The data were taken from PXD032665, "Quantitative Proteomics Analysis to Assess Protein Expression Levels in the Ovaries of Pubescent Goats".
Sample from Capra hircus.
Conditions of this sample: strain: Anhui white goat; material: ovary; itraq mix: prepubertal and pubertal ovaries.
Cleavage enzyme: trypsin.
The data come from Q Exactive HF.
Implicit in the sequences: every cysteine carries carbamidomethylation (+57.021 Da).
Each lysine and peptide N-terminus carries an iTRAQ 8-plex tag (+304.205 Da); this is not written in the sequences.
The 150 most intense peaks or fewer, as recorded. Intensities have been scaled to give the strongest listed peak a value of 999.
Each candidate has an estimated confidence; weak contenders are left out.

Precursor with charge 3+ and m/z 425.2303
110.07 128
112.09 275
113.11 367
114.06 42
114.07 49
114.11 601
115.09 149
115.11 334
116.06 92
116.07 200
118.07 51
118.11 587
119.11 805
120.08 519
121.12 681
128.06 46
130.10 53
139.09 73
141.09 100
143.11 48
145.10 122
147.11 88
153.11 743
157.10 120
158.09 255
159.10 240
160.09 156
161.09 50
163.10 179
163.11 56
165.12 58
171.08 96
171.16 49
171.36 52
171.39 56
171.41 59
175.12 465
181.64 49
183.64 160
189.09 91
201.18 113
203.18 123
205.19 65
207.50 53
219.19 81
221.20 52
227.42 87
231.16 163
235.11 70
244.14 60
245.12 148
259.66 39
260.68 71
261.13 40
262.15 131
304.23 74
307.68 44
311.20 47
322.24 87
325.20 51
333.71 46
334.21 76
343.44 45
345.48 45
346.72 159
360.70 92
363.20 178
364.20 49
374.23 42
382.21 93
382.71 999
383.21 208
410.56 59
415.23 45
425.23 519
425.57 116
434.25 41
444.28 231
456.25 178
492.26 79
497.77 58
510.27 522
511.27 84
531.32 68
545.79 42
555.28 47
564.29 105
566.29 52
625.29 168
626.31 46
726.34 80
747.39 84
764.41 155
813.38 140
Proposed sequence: RSTDFTSR (99%)
Modifications: only the fixed ones | Error: -3.0 ppm | Cleavages seen: 7 of 7 | Observed mass: 1272.669 Da | Residues whose order the peaks leave open: none
Assignments: 382.71 = b(4)^2 | 119.11 = reporter | 121.12 = reporter | 114.11 = reporter | 118.11 = reporter | 510.27 = y(4) | 425.23 = p^3 | 175.12 = y(1) | 113.11 = reporter | 115.11 = reporter | 112.09 = imm R-17 | 158.09 = y(1)-17 | 383.21 = b(4)^2 isotope | 363.20 = y(3) | 456.25 = b(5)^2 | 625.29 = y(5) | 231.16 = b(1)^2 | 764.41 = b(4) | 245.12 = y(2)-17 | 813.38 = y(7) | 262.15 = y(2) | 425.57 = p^3 isotope | 171.08 = int ST-18 | 189.09 = int ST | 511.27 = y(4) isotope | 747.39 = b(4)-17 | 726.34 = y(6) | 492.26 = y(4)-18 | 531.32 = b(2)-17 | 244.14 = y(2)-18 | 497.77 = b(6)-18^2 | 325.20 = b(3)^2 | 161.09 = int ST-28 | 364.20 = y(3) isotope